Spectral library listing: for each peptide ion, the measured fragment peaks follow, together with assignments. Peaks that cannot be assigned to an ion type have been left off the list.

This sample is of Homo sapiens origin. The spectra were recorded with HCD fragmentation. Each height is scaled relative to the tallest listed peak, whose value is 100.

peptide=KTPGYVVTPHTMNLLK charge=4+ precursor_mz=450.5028
[
(477.266 : 100) y8^2+
(547.288 : 71) b5
(136.076 : 56) imm. Y
(428.739 : 41) y7^2+
(577.324 : 40) y10^2+
(318.145 : 31) int PGY
(527.790 : 30) y9^2+
(529.278 : 28) b5-H2O
(384.224 : 24) b4
(568.319 : 23) y10-H2O^2+
(468.261 : 21) y8-H2O^2+
(953.524 : 20) y8
(646.356 : 17) b6
(626.858 : 16) y11^2+
(719.412 : 15) y6
(173.129 : 14) int VT-CO
(235.120 : 14) int PH
(201.124 : 13) int VT
(147.113 : 12) y1
(419.734 : 11) y7-H2O^2+
(366.214 : 11) b4-H2O
(171.149 : 11) int VV-CO
(129.102 : 10) y1-H2O
(417.213 : 9) int PGYV
(618.358 : 9) a6
(519.290 : 8) a5
(199.144 : 8) int VV
(628.350 : 7) b6-H2O
(856.474 : 7) y7
(419.192 : 6) int TPGY
(130.086 : 6) y1-NH3
(518.784 : 5) y9-H2O^2+
(617.853 : 5) y11-H2O^2+
(309.685 : 4) y5^2+
]
Conf.: confident, 99%

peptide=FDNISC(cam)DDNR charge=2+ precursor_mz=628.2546
[
(766.278 : 100) y6
(120.081 : 67) imm. F
(377.146 : 36) b3
(289.162 : 31) y2
(263.103 : 27) b2
(87.056 : 24) imm. N
(679.245 : 20) y5
(879.361 : 18) y7
(175.119 : 15) y1
(993.407 : 12) y8
(235.108 : 10) a2
(404.190 : 8) y3
]
Conf.: confident, 99%

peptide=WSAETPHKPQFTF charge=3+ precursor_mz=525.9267
[
(159.092 : 100) imm. W
(120.081 : 64) imm. F
(166.086 : 27) y1
(267.134 : 26) y2
(501.267 : 21) y8^2+
(1001.519 : 20) y8
(235.119 : 19) int PH
(159.077 : 18) int SA
(226.119 : 17) int PQ
(639.318 : 15) y5
(249.124 : 12) y2-H2O
(131.082 : 11) int SA-CO
(767.412 : 11) y6
(735.394 : 10) int PHKPQF
(695.346 : 10) y12^2+
(363.213 : 10) int PHK
(110.071 : 8) imm. H
(551.787 : 8) y9^2+
(288.119 : 8) int SAE
(373.187 : 8) int PQF
(651.832 : 8) y11^2+
(452.739 : 8) y7^2+
]
Conf.: confident, 99%